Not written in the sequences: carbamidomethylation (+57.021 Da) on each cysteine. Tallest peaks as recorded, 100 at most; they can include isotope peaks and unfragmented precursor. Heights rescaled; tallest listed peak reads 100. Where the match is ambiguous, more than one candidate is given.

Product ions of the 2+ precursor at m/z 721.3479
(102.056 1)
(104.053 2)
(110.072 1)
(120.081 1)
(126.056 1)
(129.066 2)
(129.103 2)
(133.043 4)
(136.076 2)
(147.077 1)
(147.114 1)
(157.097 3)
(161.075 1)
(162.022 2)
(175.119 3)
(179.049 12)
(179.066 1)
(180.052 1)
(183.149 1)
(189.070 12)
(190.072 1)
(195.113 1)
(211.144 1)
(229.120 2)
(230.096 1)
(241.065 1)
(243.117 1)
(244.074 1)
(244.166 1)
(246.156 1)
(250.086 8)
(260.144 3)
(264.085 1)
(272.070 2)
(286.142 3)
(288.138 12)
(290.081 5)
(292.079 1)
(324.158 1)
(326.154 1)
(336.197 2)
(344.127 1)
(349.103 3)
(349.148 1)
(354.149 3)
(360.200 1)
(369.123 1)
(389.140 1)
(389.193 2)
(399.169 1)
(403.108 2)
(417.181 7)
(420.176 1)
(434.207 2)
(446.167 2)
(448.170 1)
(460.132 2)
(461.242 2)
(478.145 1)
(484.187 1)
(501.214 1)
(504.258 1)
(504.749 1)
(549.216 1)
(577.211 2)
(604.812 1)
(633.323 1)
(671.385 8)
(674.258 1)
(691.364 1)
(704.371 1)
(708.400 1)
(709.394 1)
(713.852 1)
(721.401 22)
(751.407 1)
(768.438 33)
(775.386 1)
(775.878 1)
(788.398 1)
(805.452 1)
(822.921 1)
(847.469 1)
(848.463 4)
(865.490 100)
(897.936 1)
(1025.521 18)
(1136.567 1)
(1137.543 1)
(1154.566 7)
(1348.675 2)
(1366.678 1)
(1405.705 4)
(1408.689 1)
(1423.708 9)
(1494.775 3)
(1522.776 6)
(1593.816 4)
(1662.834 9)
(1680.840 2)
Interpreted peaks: 175.119 = y1 +R; 246.156 = y2 +A; 360.200 = y3 +N; 671.385 = y6 +PLT; 336.197 = y6^2; 768.438 = y7 +P; 865.490 = y8 +P; 1025.521 = y9 +C; 1154.566 = y10 +E; 189.070 = b2 +MG; 288.138 = b3 +V; 417.181 = b4 +E; 577.211 = b5 +C; 674.258 = b6 +P; 751.407 = y7-17; 848.463 = y8-17; 504.258 = y9-18^2; 504.749 = y9-17^2; 1137.543 = y10-17; 399.169 = b4-18; 161.075 = a2; 260.144 = a3; 549.216 = a5; 129.103 = internal GV-28; 157.097 = internal GV; 183.149 = internal PL-28; 195.113 = internal PP; 211.144 = internal PL; 229.120 = internal VE; 272.070 = internal EC-18; 286.142 = internal GVE; 290.081 = internal EC; 484.187 = internal ECPP; 102.056 = immonium E; 104.053 = immonium M; 133.043 = immonium C(cam); 190.072 = b2 M+1
Call: MGVECPPPLTNAR
Est. probability: 99%
Lower-ranked matches: none found
PTMs: only the fixed ones
Precursor mass error: -2.8 ppm
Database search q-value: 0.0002
Organism: Sordaria macrospora
Observed mass: 1440.681 Da
Residues whose order the peaks leave open: M1-G2, P8-T10

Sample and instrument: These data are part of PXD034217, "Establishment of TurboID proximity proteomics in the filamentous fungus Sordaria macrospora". Organism: Sordaria macrospora. The sample: material: mycelium; medium: Sordaria Westergaard's medium with 50 nM biotin and 40 mg/L arginine; time: 4 days growth; treatment: biotin boost 10 µM, 30 min; extract: biotin affinity purification (Strep-Tactin). The sample was digested using trypsin. Instrument for these spectra: Q Exactive HF. The software merged each recognised isotope cluster into one peak at charge 1.